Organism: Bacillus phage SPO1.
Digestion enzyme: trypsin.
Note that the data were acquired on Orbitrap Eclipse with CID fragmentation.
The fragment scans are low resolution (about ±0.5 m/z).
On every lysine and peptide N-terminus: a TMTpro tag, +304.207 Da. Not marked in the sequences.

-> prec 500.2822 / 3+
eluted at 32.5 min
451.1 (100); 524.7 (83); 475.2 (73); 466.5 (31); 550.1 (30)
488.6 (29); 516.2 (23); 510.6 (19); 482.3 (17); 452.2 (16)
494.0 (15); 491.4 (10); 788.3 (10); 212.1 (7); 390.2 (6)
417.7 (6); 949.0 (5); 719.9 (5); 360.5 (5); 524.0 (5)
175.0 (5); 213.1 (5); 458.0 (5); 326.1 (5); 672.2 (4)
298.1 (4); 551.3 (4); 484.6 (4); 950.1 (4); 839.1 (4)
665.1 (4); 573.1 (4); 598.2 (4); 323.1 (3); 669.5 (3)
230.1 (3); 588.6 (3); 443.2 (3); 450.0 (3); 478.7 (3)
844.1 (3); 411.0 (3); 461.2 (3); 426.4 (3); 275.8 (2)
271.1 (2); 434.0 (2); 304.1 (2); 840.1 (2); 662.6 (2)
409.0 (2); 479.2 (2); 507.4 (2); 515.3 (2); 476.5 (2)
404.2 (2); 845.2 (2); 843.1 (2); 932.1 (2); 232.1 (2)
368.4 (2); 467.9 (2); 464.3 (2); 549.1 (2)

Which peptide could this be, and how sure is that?
PNGM[+15.9949]NDVK
Confidence in the match: fairly confident

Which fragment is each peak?
451.1 y1+, 550.1 y2+, 665.1 y3+, 390.2 y4++, 516.2 b2+, 573.1 b3+, 360.5 b4++, 417.7 b5++, 475.2 b6++, 524.7 b7++, 466.5 b6-H2O++, 494.0 precursor-H2O+++, 452.2 y1+ iso1, 551.3 y2+ iso1

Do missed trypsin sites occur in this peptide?
Zero.

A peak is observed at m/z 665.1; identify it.
m/z: 665.1 | Ion: y3+ | Description: the last 3 residues (DVK), charge 1+